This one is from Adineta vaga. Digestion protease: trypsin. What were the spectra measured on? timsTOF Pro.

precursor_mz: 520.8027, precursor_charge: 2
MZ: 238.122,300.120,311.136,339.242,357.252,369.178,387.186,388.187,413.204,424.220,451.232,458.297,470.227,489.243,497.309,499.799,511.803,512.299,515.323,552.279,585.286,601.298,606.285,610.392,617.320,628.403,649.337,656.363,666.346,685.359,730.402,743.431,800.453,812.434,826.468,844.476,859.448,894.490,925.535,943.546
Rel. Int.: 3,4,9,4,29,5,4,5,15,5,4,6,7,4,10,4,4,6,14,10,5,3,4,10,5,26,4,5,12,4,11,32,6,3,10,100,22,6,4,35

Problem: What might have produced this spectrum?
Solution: PVTDIGTPIK (prob. 0.99)

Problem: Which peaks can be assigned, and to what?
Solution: {"339.242": "y3-H2O", "357.252": "y3", "387.186": "int. TDIG", "413.204": "b4", "458.297": "y4", "497.309": "y5-H2O", "511.803": "precursor-H2O++", "515.323": "y5", "610.392": "y6-H2O", "628.403": "y6", "666.346": "b7-H2O", "743.431": "y7", "826.468": "y8-H2O", "844.476": "y8", "894.490": "b9", "925.535": "y9-H2O", "943.546": "y9"}

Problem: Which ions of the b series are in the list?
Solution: b4 and b9.